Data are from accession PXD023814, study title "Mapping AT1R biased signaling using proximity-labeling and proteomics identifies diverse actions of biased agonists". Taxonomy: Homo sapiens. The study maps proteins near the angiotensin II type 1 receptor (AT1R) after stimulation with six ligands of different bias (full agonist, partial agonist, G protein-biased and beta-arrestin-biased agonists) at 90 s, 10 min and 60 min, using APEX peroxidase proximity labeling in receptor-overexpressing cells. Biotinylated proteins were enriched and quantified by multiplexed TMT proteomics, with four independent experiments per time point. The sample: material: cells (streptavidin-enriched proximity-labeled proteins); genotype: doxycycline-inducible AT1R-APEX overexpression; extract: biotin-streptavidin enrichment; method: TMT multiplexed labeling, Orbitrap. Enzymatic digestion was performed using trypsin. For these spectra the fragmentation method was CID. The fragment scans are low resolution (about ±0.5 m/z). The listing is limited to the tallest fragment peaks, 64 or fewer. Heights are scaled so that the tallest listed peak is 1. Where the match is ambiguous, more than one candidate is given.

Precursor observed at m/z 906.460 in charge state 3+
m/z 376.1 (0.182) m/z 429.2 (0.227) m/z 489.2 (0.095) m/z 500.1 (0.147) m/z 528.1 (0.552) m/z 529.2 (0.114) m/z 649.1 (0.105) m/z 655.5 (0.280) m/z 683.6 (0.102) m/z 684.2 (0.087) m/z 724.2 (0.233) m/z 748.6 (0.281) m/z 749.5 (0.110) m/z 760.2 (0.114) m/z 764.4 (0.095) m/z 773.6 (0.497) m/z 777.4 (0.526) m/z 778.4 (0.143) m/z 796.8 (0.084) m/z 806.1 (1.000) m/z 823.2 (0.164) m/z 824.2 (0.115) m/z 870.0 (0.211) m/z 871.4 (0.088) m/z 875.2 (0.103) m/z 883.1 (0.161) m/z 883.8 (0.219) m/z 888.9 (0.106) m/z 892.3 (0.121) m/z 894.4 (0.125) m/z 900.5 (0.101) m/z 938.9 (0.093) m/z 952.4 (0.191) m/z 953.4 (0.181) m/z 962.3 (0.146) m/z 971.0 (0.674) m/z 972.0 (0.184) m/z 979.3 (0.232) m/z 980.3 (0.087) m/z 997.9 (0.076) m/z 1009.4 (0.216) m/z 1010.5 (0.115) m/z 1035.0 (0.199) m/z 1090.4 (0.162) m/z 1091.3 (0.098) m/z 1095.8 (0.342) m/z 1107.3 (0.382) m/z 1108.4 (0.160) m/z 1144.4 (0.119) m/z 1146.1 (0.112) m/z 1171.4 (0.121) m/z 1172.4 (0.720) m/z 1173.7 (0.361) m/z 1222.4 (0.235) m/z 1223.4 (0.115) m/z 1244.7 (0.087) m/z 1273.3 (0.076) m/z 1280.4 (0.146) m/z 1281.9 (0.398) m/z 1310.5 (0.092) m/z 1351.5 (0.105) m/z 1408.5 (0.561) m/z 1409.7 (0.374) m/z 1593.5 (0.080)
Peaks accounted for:
mz,ion
376.1,y1
489.2,y2
649.1,y3
777.4,y4
892.3,y5
979.3,y6
1107.3,y7
1222.4,y8
1351.5,y9
1408.5,y10
773.6,y11++
883.1,y13++
997.9,y15++
1095.8,y17++
429.2,b3
528.1,b4
724.2,b6
952.4,b8
1009.4,b9
1172.4,b10
655.5,b11++
683.6,b12++
748.6,b13++
806.1,b14++
870.0,b15++
971.0,b17++
1035.0,b18++
1171.4,b20++
1090.4,y7-NH3
938.9,y14-H2O++
796.8,b14-H2O++
900.5,prec-H2O+++
529.2,b4 M+1
778.4,y4 M+1
980.3,y6 M+1
1010.5,b9 M+1
1091.3,y7-NH3 M+1
1108.4,y7 M+1
1223.4,y8 M+1
1409.7,y10 M+1
Interpretation: (+229.16)-AAGVPVVEGYHGEDQSDQC(+57.02)LK(+229.16)
Match probability: 99%
Not ruled out: none in contention
Modifications: a TMT 6/10/11-plex tag on the N-terminus, carbamidomethylation on C19 and a TMT 6/10/11-plex tag on K21; Molecular formula: C111[13C]8H187N29[15N]2O39S; Bonds covered: 16 of 20; Taxon: Homo sapiens; Termini: one end was not made by the enzyme; Order not fixed by the main ion series: A1-G3, P5-V6, V7-E8